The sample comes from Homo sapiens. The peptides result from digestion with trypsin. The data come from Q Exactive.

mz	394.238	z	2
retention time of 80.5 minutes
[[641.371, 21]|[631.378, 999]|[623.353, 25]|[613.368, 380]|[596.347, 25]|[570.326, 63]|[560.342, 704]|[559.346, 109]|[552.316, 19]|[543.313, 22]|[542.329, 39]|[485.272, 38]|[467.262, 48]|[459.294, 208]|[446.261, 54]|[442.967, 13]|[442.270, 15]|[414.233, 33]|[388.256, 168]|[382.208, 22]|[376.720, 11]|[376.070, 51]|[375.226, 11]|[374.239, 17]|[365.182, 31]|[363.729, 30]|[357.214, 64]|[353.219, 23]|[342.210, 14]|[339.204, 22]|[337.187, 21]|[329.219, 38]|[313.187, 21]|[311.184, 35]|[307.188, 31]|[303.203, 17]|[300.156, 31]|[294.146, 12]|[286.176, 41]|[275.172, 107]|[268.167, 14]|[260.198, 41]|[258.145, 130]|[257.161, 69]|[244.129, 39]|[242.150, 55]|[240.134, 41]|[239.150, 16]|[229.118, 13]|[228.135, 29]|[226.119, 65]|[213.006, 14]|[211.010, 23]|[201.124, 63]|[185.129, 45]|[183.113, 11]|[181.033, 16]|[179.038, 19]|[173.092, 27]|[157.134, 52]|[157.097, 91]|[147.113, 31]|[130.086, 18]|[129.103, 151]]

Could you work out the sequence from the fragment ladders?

Given a precursor m/z of 394.238 and a charge of 2+, the neutral mass equals 786.461 Da.

For the y series, read from the C-terminus and start from water plus a proton (19.018):
y1 147.113: +128.095 = K
y2 275.172: +128.059 = Q
y3 388.256: +113.084 = L/I
y4 459.294: +71.038 = A
y5 560.342: +101.048 = T
y6 631.378: +71.036 = A
From the final y ion to the full peptide (MH+): 156.09 = a mass that would fit R, or G + V

Start at 1.007 (a proton) and follow the b series from the N-terminus:
b? 157.097: +156.090 = a mass that would fit R, or G + V
b? 228.135: +71.038 = A

These singly charged ions give only part of the sequence: [156.090 Da]ATALQK. Leu and Ile weigh the same, so both are written L.

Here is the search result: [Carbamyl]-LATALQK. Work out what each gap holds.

[Carbamyl]-L weighs 156.090, for the gap of 156.090.
Total: 786.460 Da calculated, 786.461 Da from the precursor.

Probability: 85%
Peaks accounted for: 129.103 is a1 | 130.086 is y1-NH3 | 147.113 is y1 | 157.097 is b1 | 157.134 is AL-CO internal | 173.092 is AT internal | 185.129 is AL internal | 226.119 is ATA-H2O internal | 228.135 is b2 | 242.150 is LQ internal | 244.129 is ATA internal | 257.161 is y2-H2O | 258.145 is y2-NH3 | 268.167 is TAL-H2O internal | 275.172 is y2 | 286.176 is TAL internal | 307.188 is y6-H2O++ | 313.187 is ALQ internal | 357.214 is ATAL internal | 382.208 is b4-H2O | 388.256 is y3 | 414.233 is TALQ internal | 442.270 is y4-NH3 | 459.294 is y4 | 542.329 is y5-H2O | 543.313 is y5-NH3 | 560.342 is y5 | 613.368 is y6-H2O | 623.353 is b6-H2O | 631.378 is y6